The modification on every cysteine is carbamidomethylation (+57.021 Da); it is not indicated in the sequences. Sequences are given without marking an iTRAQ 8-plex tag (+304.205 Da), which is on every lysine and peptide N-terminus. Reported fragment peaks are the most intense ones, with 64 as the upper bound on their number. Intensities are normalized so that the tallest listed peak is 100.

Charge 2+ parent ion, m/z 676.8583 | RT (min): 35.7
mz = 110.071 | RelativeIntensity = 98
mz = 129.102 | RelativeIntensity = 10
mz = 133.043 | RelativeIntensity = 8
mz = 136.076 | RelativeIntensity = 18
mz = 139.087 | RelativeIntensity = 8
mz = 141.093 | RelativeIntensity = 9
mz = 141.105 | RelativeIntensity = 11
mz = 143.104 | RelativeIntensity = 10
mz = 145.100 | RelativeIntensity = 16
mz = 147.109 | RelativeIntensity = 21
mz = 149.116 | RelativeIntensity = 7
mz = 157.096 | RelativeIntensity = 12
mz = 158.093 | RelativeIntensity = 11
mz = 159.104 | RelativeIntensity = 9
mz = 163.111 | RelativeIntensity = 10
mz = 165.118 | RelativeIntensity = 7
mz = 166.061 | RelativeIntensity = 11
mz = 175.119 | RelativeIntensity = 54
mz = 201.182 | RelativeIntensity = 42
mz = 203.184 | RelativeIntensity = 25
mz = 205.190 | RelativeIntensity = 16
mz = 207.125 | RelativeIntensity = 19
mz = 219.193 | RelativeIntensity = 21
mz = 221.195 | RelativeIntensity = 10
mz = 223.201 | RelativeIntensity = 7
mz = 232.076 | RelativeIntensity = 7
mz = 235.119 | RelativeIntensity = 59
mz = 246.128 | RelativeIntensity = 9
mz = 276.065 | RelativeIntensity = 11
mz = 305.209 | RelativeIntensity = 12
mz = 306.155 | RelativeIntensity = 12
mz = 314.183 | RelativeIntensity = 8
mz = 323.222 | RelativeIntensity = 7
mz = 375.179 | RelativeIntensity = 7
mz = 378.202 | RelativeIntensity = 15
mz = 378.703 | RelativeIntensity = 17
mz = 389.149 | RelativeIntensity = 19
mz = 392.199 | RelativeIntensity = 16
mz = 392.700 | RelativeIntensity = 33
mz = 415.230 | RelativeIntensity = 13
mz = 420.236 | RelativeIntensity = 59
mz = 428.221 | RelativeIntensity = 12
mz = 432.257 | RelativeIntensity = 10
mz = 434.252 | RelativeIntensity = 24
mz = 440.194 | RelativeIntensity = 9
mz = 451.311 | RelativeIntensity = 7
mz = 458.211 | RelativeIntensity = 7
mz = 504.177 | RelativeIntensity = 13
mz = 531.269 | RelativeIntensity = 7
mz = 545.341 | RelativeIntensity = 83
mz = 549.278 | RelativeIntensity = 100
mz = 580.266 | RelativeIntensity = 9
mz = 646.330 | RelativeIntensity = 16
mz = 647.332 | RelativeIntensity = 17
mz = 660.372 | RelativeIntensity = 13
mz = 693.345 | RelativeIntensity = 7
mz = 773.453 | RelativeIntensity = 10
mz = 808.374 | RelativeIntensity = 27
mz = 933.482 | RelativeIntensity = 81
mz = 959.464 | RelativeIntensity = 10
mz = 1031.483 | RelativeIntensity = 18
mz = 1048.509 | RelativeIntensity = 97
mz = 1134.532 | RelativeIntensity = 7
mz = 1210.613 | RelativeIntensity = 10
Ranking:
  N(deam)CIDITGVR	almost certain, 99%
Modifications: deamidation on N1
Molecular formula: C49[13C]7H97N16[15N]O19S
Calculated mass: 1351.7073 Da
Precursor mass error: -3.8 ppm
Share of listed intensity explained: 30%
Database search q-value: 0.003
Order taken from the database: T6-V8
Labelled peaks:
  133.043 imm(C(cam))
  158.093 y1-NH3
  175.119 y1
  314.183 y3-NH3
  389.149 CID internal
  415.230 y4-NH3
  420.236 b1
  432.257 y4
  545.341 y5
  580.266 b2
  660.372 y6
  693.345 b3
  773.453 y7
  808.374 b4
  933.482 y8

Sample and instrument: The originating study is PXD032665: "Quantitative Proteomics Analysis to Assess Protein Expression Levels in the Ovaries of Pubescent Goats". Sample origin: Capra hircus. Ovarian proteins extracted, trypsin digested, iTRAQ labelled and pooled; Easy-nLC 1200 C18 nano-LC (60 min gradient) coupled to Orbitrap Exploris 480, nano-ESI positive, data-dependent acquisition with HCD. Recorded for this sample: strain: Anhui white goat; material: ovary; itraq mix: prepubertal and pubertal ovaries. The proteins underwent trypsin digestion.